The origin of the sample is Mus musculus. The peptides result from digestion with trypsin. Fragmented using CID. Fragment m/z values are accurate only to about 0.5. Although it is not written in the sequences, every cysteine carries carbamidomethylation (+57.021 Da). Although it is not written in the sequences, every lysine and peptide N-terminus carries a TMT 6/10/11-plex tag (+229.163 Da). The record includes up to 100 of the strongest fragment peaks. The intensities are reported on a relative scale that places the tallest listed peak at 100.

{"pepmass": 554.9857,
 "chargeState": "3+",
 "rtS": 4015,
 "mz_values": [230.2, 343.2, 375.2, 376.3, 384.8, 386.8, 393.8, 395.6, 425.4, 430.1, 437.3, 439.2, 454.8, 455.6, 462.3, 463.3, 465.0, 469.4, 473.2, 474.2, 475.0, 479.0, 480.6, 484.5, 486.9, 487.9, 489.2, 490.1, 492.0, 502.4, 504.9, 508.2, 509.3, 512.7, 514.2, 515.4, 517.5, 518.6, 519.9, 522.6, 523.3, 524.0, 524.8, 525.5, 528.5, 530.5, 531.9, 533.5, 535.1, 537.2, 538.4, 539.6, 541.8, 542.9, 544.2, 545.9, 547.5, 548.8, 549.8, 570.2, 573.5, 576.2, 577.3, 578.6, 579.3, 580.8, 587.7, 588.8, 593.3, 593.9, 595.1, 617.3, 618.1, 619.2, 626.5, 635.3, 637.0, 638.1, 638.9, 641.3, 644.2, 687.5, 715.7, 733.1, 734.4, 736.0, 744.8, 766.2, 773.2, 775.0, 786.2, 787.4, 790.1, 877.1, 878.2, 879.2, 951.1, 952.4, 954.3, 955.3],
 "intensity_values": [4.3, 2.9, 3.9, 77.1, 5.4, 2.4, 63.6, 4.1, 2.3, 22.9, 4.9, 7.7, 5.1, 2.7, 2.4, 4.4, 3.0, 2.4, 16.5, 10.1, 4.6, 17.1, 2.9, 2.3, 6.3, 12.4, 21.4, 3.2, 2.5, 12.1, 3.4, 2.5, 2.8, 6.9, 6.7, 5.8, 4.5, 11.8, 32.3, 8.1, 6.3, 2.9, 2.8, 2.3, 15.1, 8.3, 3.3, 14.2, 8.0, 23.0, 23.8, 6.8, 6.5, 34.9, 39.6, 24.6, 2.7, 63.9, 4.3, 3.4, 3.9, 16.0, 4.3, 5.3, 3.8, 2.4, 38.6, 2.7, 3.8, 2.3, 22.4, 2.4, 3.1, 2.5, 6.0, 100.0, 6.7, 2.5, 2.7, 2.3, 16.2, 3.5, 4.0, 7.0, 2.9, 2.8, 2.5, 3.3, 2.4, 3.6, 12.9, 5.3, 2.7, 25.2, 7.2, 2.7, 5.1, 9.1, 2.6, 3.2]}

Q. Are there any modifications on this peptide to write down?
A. No, there is none to report.

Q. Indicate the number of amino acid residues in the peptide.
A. Its length is 12 residues.

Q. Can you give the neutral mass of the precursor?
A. 1661.935 Da, from (m/z − 1.00728) × 3.

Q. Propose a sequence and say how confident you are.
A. NASSNSSPLSLK (high, 99%)

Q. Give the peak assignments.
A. b11-18^2 (635.3) | y1 (376.3) | precursor-18^3 (548.8) | y5^2 (393.8) | b9^2 (544.2) | b10^2 (587.7) | b7 (877.1) | b7-18^2 (430.1) | y2 (489.2) | b11^2 (644.2) | y3 (576.2) | y5 (786.2) | b8^2 (487.9) | b9-18^2 (535.1) | b7 M+1 (878.2) | y5 M+1 (787.4) | y3 M+1 (577.3) | y2 M+1 (490.1)

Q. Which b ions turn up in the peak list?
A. b7, b8, b9, b10 and b11.

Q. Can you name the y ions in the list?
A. y1, y2, y3 and y5.

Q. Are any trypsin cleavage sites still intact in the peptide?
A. No missed sites.